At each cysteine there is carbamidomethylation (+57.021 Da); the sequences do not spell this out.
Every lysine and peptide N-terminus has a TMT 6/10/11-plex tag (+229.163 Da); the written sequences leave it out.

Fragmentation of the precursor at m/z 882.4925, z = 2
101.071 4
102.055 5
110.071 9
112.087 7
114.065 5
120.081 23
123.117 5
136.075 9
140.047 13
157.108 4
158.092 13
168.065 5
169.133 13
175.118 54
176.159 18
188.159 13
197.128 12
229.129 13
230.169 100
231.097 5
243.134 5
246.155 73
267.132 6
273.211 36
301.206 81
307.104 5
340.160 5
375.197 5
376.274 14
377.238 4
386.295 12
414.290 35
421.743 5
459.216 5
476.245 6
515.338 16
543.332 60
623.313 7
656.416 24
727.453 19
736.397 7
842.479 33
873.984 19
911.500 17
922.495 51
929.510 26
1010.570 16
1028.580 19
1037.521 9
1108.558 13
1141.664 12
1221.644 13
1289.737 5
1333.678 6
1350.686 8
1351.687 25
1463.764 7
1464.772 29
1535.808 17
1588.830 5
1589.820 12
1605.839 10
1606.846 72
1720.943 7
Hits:
1. ALELAN[Deamidated]SVLFTEAR: 99%
Chemical formula: C76[13C]4H131N18[15N]O25
Calculated mass: 1762.9668 Da
Error: +2.1 ppm
Explained intensity: 70%
Bond coverage: 13 of 13
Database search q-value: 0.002
Protein's organism: Nematostella vectensis
Neutral mass: 1762.970 Da
Order not shown by the fragments: none
Identified fragments:
mz,ion
230.169,cleaved tag
301.206,b1
246.155,y2
543.332,b3
175.118,y1
922.495,y8
273.211,a1
414.290,b2
842.479,b6
929.510,b7
656.416,b4
120.081,imm F
1028.580,b8
727.453,b5
911.500,b7-18
1010.570,b8-18
515.338,a3
1221.644,y11
1108.558,y10
229.129,y2-17
158.092,y1-17
386.295,a2
1141.664,b9
1037.521,y9
1350.686,y12
112.087,imm R-17
623.313,y5
736.397,y6
1463.764,y13
476.245,y4
375.197,y3
231.097,int TE
459.216,y4-17
243.134,int LE
102.055,imm E
157.108,y1-18

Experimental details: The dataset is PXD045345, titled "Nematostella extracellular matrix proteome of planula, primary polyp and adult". Sample: Nematostella vectensis. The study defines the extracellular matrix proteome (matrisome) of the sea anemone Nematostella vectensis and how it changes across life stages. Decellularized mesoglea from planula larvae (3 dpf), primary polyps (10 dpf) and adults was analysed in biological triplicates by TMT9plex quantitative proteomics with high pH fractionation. Sample details: material: decellularized mesoglea (extracellular matrix). Protease used: trypsin. Instrument: Q Exactive.